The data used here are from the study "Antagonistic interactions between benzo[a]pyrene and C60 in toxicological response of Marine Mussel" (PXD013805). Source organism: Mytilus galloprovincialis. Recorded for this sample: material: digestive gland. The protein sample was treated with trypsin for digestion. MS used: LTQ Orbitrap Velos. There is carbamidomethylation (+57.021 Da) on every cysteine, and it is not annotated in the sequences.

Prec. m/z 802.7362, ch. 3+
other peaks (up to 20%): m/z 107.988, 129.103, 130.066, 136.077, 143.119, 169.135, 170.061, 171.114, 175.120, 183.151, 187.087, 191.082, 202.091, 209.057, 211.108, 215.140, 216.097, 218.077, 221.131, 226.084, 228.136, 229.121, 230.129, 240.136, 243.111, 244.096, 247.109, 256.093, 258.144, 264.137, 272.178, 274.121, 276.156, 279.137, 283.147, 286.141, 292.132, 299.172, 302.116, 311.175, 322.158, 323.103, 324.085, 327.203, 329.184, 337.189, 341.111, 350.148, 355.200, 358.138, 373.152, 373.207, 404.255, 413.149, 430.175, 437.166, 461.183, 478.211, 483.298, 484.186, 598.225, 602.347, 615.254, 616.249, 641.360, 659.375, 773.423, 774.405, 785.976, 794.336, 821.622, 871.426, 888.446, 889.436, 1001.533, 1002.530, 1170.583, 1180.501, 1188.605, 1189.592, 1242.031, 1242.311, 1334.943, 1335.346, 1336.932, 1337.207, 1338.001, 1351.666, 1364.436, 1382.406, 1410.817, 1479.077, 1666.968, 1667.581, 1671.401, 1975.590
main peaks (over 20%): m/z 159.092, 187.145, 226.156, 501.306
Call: TLNQDWAVQYWIDNGTPKEK
Certainty: near certain
Other candidates: nothing close
Modified residues: none
Formula: C109H160N28O34
Monoisotopic mass: 2405.1652 Da
Precursor error: +9.0 ppm
Explained intensity: 66%
Bonds covered: 9 of 19
Neutral mass: 2405.187 Da
Annotation:
mz,ion
129.103,y1-H2O
136.077,imm Y
143.119,AV-CO internal
159.092,imm W
171.114,AV internal
187.145,a2
215.140,b2
216.097,QD-CO internal
226.156,PK internal
228.136,LN internal
229.121,ID internal
243.111,NQ internal
244.096,QD internal
258.144,y2-H2O
264.137,QY-CO internal
274.121,DW-CO internal
276.156,y2
292.132,QY internal
299.172,AVQ internal
302.116,DW internal
311.175,b3-H2O
327.203,TPK internal
329.184,b3
337.189,PKE-H2O internal
355.200,PKE internal
358.138,NQD internal
373.152,DWA internal
404.255,y3
430.175,QDW internal
478.211,QYW internal
483.298,y4-H2O
501.306,y4
641.360,y6-H2O
659.375,y6
773.423,y7
871.426,y8-NH3
888.446,y8
1001.533,y9
1170.583,y10-NH3